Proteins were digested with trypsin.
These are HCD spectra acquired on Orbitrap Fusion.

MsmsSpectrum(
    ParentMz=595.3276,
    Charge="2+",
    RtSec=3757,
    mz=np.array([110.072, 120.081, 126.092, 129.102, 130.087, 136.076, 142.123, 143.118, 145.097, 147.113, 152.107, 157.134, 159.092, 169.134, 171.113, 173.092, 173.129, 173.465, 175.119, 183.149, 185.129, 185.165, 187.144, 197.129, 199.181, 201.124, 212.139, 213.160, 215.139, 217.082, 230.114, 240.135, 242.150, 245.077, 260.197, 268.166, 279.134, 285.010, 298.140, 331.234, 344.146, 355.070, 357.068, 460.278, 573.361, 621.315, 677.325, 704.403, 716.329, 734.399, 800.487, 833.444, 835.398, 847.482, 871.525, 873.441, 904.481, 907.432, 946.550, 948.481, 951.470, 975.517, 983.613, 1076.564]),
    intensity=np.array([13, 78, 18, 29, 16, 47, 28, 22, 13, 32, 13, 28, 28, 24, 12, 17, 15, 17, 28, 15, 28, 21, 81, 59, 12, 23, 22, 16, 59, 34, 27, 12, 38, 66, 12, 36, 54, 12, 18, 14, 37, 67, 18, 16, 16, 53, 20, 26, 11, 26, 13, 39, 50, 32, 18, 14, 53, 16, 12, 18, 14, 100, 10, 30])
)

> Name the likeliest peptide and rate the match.
  LTAAEMIEAIK | 99%

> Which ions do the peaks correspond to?
  129.102 y1-H2O
  130.087 y1-NH3
  147.113 y1
  187.144 a2
  197.129 b2-H2O
  215.139 b2
  260.197 y2
  268.166 b3-H2O
  331.234 y3
  460.278 y4
  573.361 y5
  704.403 y6
  833.444 y7
  904.481 y8
  975.517 y9
  1076.564 y10

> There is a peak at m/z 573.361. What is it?
At m/z 573.361: y5, corresponding to the last 5 residues (IEAIK), charge 1+.